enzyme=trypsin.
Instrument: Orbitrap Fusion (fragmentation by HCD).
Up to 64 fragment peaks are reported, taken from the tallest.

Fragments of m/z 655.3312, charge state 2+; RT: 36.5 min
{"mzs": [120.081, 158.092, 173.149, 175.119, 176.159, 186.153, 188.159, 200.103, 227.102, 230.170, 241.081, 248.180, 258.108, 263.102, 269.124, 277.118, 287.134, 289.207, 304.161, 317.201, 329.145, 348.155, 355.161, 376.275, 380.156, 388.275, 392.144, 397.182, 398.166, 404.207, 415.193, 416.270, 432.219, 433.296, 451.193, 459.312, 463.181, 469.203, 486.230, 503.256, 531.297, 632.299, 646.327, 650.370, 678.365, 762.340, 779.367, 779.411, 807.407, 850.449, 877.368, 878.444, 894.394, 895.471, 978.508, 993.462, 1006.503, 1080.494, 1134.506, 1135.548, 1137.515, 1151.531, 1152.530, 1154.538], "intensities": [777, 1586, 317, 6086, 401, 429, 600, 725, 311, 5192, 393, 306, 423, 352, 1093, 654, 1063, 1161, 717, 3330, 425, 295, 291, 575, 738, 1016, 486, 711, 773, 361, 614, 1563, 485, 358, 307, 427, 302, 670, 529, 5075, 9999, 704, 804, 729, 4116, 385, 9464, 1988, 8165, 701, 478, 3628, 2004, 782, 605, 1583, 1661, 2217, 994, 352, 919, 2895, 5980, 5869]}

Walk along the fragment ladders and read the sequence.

The neutral mass of the precursor (m/z 655.3312, 2+) is 1308.648 Da.

y-ion series, C-terminus onward, starting at 19.018 (water plus a proton):
y1 175.119: +156.101 = R
y2 304.161: +129.042 = E
y3 432.219: +128.058 = Q
y4 503.256: +71.037 = A
y5 632.299: +129.043 = E
y6 779.367: +147.068 = F
y7 894.394: +115.027 = D
y8 993.462: +99.068 = V
The gap from the last y ion to the whole peptide (MH+) is 316.19, which corresponds to S with the terminal +229.16

We read the b series from the N-terminus, starting from a proton (1.007):
b1 317.201: +316.194 = S with the terminal +229.16
b2 416.270: +99.069 = V
b3 531.297: +115.027 = D
b4 678.365: +147.068 = F
b5 807.407: +129.042 = E
b6 878.444: +71.037 = A
b7 1006.503: +128.059 = Q
b8 1135.548: +129.045 = E
Subtracting water and the last b ion from MH+: 156.10 = R

The matched peptide is [TMT6plex]-SVDFEAQER, calculated mass 1308.651 Da.

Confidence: 99%
Fragment annotation: immonium F = 120.08; y1-NH3 = 158.09; y1 = 175.12; int(AQ) = 200.10; whole tag = 230.17; int(QE) = 258.11; int(DF) = 263.10; int(FE) = 277.12; y2-NH3 = 287.13; a1 = 289.21; y2 = 304.16; b1 = 317.20; int(EAQ) = 329.15; int(FEA) = 348.16; a2 = 388.28; int(DFE) = 392.14; y3-NH3 = 415.19; b2 = 416.27; y3 = 432.22; int(DFEA) = 463.18; y4-NH3 = 486.23; y4 = 503.26; b3 = 531.30; y5 = 632.30; parent-H2O^2 = 646.33; a4 = 650.37; b4 = 678.37; y6-NH3 = 762.34; y6 = 779.37; a5 = 779.41; b5 = 807.41; a6 = 850.45; y7-NH3 = 877.37; b6 = 878.44; y7 = 894.39; a7 = 978.51; y8 = 993.46; b7 = 1006.50; b8 = 1135.55